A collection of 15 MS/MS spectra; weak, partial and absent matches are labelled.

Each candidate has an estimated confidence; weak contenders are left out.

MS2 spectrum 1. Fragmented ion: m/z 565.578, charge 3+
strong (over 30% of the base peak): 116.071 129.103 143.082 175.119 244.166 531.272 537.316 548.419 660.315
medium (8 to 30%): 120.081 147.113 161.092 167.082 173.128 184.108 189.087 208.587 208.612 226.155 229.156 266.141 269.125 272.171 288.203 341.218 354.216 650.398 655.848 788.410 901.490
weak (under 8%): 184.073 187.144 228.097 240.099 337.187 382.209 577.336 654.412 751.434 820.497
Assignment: none found

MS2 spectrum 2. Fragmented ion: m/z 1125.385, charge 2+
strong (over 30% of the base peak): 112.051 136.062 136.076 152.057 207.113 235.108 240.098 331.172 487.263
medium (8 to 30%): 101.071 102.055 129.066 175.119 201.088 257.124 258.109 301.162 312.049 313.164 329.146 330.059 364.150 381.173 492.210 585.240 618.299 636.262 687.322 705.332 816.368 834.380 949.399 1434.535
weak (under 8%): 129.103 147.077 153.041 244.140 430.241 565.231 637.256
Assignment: YAEQQGS(+79.97)DDEDESMGVSS(+79.97)R, probability 90% / YAEQQGS(+79.97)DDEDESMGVS(+79.97)SR, probability 10%
Too few site-determining ions to place the modification firmly.
Modified residues: phosphorylation on S7 and phosphorylation on S18
Formula: C81H126N24O45P2S
Intensity explained: 43%
Bond coverage: 5 of 18
Fragment matches for the first candidate:
ion	m/z
b2	235.108
y3-H3PO4	331.172
y5-H3PO4	487.263
a2	207.113
Y immonium	136.076
b3	364.150
y7-H3PO4	705.332
y1	175.119
y5	585.240
Q immonium	101.071
y8-H3PO4	834.380
y6-H3PO4	618.299
y9-H3PO4	949.399
int AEQ	329.146
b4	492.210
E immonium	102.055
y4-H3PO4	430.241
y2-H3PO4	244.140

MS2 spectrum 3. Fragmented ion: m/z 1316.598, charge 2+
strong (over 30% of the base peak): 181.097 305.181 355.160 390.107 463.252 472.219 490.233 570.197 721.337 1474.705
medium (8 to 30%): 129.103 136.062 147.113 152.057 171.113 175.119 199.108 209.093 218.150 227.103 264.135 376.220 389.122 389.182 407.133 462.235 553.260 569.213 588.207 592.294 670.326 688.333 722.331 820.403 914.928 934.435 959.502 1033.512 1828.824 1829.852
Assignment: QPT(+79.97)PTPTPEQPTNEVNVEESASAK isolated at M+1, probability 90% / QPTPT(+79.97)PTPEQPTNEVNVEESASAK isolated at M+1, probability 5%
Too few site-determining ions to place the modification firmly.
Modified residues: phosphorylation on T3
Formula: C107H172N29O46P
Intensity explained: 61%
Bond coverage: 13 of 23
Fragment matches for the first candidate:
ion	m/z
y14	1474.705
int PEQ	355.160
y7	721.337
y5	463.252
b3-NH3	390.107
int PT-H2O	181.097
y3	305.181
y9	934.435
y6	592.294
int PT	199.108
int PT-CO	171.113
y4	376.220
int PE	227.103
b3-H2O	389.122
int PTPEQ	553.260
y10	1033.512
b2-NH3	209.093
y8	820.403
b5-NH3	588.207
y17^2	914.928
y1-H2O	129.103
y2	218.150
b3	407.133
y1	147.113
y7 iso1	722.331

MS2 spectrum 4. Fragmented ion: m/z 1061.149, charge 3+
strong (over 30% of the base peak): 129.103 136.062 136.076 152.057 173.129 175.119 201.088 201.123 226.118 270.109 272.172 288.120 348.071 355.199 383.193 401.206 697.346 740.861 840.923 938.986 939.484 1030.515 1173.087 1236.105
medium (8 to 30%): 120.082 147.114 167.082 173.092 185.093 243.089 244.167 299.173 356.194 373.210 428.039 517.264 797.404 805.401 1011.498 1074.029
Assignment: unassigned

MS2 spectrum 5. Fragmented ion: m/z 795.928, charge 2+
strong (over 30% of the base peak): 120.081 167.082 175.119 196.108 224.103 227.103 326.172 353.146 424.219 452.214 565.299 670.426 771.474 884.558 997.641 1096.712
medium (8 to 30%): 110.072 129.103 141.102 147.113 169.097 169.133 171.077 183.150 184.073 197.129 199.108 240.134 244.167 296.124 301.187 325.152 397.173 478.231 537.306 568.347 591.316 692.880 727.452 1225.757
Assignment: TS(+79.97)PEVLLTPLTIAR, probability 85% / T(+79.97)SPEVLLTPLTIAR, probability 15%
Too few site-determining ions to place the modification firmly.
Modified residues: phosphorylation on S2
Formula: C68H120N17O24P
Intensity explained: 42%
Bond coverage: 7 of 13
Fragment matches for the first candidate:
ion	m/z
y9	997.641
y8	884.558
y6	670.426
y7	771.474
y1	175.119
int PEV	326.172
y10	1096.712
y11	1225.757
b4-H3PO4	397.173
b2-H3PO4	171.077

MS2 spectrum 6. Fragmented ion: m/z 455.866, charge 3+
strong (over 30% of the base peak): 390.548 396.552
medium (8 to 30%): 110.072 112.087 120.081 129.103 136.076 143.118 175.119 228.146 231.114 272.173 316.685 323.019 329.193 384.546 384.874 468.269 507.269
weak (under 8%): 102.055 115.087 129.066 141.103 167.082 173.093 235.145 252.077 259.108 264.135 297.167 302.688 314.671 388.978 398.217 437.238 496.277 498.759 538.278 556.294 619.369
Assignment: RAS(+79.97)TAS(+79.97)FRGPR, probability 80% / RAS(+79.97)T(+79.97)ASFRGPR, probability 15%
Too few site-determining ions to place the modification firmly.
Fragment matches for the first candidate:
ion	m/z
y1	175.119
y3	329.193
F immonium	120.081
y2	272.173
R-NH3 immonium	112.087
y4-NH3	468.269
b2	228.146
y5^2	316.685
b4-H3PO4	398.217
y8-H3PO4^2	437.238
b3-H3PO4	297.167

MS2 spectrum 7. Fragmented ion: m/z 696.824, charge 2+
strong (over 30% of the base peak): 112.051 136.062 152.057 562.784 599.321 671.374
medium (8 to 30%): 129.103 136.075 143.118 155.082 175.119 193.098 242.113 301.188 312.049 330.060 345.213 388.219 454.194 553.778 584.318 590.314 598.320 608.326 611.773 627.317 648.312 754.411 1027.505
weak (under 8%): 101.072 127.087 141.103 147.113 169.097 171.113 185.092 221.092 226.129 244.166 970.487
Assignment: VAPGSET(+79.97)PSVSGPK, probability 90% / VAPGS(+79.97)ETPSVSGPK, probability 10%
Too few site-determining ions to place the modification firmly.
Modified residues: phosphorylation on T7
Formula: C56H94N15O24P
Intensity explained: 26%
Bond coverage: 6 of 13
Fragment matches for the first candidate:
ion	m/z
y7	671.374
y12-H3PO4^2	562.784
y8-H3PO4	754.411
y4	388.219
y12^2	611.773
y1-H2O	129.103
y11-H3PO4	1027.505
int PGS	242.113
a2	143.118
y3	301.188
y2	244.166
b2	171.113
y1	147.113
y10-H3PO4	970.487

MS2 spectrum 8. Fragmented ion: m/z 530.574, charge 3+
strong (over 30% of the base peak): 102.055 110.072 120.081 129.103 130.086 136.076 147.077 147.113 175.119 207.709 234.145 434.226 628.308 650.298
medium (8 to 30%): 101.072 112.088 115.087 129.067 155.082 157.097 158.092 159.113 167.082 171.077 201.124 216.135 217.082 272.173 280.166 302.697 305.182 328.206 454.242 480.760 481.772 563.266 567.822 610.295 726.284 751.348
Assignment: SSS(+79.97)RIDLTSEEASK, probability 35% / SS(+79.97)SRIDLTSEEASK, probability 35% / S(+79.97)SSRIDLTSEEASK, probability 30%
Too few site-determining ions to place the modification firmly.
Fragment matches for the first candidate:
ion	m/z
y1-H2O	129.103
b6-H3PO4	628.308
y1	147.113
y6	650.298
y1-NH3	130.086
y2	234.145
E immonium	102.055
a2	147.077
y4	434.226
y7	751.348
y3	305.182
R-NH3 immonium	112.088
b6	726.284
y5	563.266
y2-H2O	216.135

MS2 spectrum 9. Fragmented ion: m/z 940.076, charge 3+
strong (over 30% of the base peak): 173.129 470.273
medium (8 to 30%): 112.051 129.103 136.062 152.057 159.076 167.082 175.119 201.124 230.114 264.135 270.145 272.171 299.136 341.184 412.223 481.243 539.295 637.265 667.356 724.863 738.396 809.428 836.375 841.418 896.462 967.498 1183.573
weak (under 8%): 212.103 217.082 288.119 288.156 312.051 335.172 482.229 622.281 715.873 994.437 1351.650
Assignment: SISAASAESSTIS(+79.97)PPASEASAAQS(+79.97)PPTR, probability 40% / SIS(+79.97)AASAESSTISPPASEASAAQS(+79.97)PPTR, probability 10% / SISAASAES(+79.97)STISPPASEASAAQS(+79.97)PPTR, probability 10% / SISAASAESS(+79.97)TISPPASEASAAQS(+79.97)PPTR, probability 10%
Too few site-determining ions to place the modification firmly.
Fragment matches for the first candidate:
ion	m/z
y4	470.273
a2	173.129
b2	201.124
y7-H3PO4	738.396
y15-H3PO4^2	724.863
b4-H2O	341.184
int SA	159.076
y9-H3PO4	896.462
y5-H3PO4	539.295
b3-H2O	270.145
y8-H3PO4	809.428
y6-H3PO4	667.356
int SAA	230.114
y10-H3PO4	967.498
y1	175.119
y5	637.265
y7	836.375
b5-H2O	412.223
y12-H3PO4	1183.573
int SAE	288.119
int SAA-H2O	212.103
int ES	217.082
y9	994.437
b3	288.156
int PPASE	482.229

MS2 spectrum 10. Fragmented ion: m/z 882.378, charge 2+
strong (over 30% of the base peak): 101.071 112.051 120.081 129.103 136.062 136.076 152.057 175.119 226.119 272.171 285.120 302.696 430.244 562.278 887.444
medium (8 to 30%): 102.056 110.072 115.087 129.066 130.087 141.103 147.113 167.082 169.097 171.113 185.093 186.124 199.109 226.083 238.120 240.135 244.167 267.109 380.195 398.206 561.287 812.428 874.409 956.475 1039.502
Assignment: unidentified

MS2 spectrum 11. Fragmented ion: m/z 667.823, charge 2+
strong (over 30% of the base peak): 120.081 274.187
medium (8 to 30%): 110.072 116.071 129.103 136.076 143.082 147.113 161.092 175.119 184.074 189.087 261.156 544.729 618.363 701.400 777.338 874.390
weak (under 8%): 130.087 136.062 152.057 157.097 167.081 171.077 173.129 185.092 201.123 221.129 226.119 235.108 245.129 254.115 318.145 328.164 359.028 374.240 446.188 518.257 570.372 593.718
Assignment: STFSIT(+79.97)PFLNK, probability 80% / STFS(+79.97)ITPFLNK, probability 15%
Too few site-determining ions to place the modification firmly.
Fragment matches for the first candidate:
ion	m/z
F immonium	120.081
y1-H2O	129.103
y5	618.363
b2	189.087
y6-H3PO4	701.400
y1	147.113
y2	261.156
a2	161.092
int SI-CO	173.129
y1-NH3	130.087
b3-H2O	318.145
b2-H2O	171.077
int PF	245.129
y3	374.240
int SI	201.123
int FS	235.108
b5-H2O	518.257

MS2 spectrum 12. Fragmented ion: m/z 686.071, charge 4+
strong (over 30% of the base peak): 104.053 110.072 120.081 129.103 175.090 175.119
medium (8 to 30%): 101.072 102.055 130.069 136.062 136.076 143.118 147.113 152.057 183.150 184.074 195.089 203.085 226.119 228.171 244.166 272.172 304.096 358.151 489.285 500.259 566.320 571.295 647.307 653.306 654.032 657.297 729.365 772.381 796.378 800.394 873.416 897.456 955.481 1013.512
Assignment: not identified

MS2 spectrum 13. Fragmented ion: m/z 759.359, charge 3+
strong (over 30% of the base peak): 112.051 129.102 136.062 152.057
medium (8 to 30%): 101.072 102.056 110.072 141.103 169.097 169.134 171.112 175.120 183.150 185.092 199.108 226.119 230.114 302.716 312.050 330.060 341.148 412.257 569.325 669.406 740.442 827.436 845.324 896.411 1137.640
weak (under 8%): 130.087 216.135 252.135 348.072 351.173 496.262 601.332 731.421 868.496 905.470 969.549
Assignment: unassigned

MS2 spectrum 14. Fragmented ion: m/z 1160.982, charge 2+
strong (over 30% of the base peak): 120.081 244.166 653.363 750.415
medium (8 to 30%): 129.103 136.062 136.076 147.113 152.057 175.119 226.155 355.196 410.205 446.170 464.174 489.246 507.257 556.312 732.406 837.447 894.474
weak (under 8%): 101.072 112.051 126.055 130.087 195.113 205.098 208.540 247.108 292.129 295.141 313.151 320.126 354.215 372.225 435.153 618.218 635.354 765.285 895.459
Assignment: not identified

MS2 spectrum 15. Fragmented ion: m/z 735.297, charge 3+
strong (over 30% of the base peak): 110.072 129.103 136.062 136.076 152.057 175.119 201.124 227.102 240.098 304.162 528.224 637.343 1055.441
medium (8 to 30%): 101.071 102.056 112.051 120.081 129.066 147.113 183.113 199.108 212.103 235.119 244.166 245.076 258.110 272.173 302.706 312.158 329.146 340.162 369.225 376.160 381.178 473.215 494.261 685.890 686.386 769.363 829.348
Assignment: unknown

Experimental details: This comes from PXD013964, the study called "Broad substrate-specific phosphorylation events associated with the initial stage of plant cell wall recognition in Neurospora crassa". The sample derives from Neurospora crassa. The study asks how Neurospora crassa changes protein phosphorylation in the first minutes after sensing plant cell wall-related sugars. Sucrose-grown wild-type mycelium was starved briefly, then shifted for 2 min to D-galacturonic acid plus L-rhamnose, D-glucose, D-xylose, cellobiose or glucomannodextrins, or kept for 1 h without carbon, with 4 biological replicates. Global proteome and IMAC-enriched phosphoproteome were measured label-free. Note that the instrument was Q Exactive.